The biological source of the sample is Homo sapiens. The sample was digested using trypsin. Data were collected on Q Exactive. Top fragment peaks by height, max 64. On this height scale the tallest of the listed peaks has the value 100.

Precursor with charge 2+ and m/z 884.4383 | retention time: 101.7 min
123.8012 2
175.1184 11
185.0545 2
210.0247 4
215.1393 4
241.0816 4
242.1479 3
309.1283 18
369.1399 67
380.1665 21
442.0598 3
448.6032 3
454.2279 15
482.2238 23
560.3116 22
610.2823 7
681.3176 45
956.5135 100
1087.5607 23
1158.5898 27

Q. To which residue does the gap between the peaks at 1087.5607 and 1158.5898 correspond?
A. The separation is 71.0291, consistent with alanine (A) at residue mass 71.0371.

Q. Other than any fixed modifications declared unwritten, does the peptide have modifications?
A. Yes, modified as follows: cyclisation to pyroglutamate on the N-terminus.

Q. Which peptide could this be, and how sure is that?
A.
* (pyro)-QEQIQAMPLADSQAVR (0.99)

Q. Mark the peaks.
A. y1 = 175.1184 | y5 = 560.3116 | y9 = 956.5135 | y10 = 1087.5607 | y11 = 1158.5898 | b2 = 241.0816 | b3 = 369.1399 | b4 = 482.2238 | b5 = 610.2823 | b6 = 681.3176 | a4 = 454.2279 | int. QI = 242.1479

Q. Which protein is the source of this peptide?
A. Plectin (PLEC, Q15149), residues 1367 to 1382.

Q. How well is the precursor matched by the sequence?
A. Referenced to the computed m/z of 884.4383, the error is 0.0 ppm.

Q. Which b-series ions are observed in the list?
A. b2, b3, b4, b5 and b6.